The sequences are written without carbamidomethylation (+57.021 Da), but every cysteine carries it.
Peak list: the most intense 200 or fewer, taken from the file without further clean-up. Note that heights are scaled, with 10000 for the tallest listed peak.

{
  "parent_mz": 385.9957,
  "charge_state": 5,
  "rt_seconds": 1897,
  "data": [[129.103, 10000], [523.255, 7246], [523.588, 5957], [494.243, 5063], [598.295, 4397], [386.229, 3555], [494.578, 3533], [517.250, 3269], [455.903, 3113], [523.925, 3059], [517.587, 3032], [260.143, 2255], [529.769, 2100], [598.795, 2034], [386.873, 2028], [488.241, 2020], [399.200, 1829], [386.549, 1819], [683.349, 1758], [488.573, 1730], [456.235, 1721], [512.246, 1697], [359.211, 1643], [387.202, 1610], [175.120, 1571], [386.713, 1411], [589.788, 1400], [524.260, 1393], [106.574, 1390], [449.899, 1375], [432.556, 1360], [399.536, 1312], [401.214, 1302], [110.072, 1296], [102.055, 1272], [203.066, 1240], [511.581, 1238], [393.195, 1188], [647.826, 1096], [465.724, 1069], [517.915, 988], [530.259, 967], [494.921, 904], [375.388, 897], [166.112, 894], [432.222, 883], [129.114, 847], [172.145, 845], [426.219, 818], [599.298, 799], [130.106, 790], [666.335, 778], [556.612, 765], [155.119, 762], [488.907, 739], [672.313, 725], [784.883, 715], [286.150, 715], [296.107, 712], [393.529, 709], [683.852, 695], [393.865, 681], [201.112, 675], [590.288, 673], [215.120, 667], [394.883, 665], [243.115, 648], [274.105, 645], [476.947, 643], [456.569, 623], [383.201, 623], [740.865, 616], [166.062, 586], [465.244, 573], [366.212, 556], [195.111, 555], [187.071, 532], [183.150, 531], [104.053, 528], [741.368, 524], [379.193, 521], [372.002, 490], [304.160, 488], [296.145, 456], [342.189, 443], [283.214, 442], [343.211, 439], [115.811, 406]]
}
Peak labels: 102.055 (imm E), 104.053 (imm M), 110.072 (imm H), 129.114 (imm R), 175.120 (y1+), 187.071 (int DA), 201.112 (y3++), 203.066 (int SD), 243.115 (b2-NH3+), 260.143 (b2+), 274.105 (int SDA), 286.150 (y2-H2O+), 304.160 (y2+), 342.189 (b3-NH3+), 359.211 (b3+), 383.201 (y3-H2O+), 399.200 (y9+++), 399.536 (y9+++ M+1), 401.214 (y3+), 432.222 (y10+++), 432.556 (y10+++ M+1), 455.903 (y11+++), 456.235 (y11+++ M+1), 456.569 (y11+++ M+2), 465.724 (y7++), 494.243 (y12+++), 494.578 (y12+++ M+1), 512.246 (y4-H2O+), 523.255 (y13+++), 523.588 (y13+++ M+1), 523.925 (y13+++ M+2), 524.260 (y13+++ M+3), 529.769 (y8++), 530.259 (y4+), 589.788 (y9-NH3++), 590.288 (y9-NH3++ M+1), 598.295 (y9++), 598.795 (y9++ M+1), 599.298 (y9++ M+2), 647.826 (y10++), 683.349 (y11++), 683.852 (y11++ M+1), 740.865 (y12++), 741.368 (y12++ M+1)
Proposed sequence: KMVSDAVHKREDEPER, confident
Mods: none | Theoretical neutral mass: 1924.9425 Da | Precursor error: -0.2 ppm

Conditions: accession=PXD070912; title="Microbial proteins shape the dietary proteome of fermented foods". Sample details: material: tempeh; extract: SDS lysate, S-Trap tryptic peptides. Peptides were generated by digestion with trypsin. The peptide ions were fragmented by HCD; the mass spectrometer was Orbitrap Exploris 480.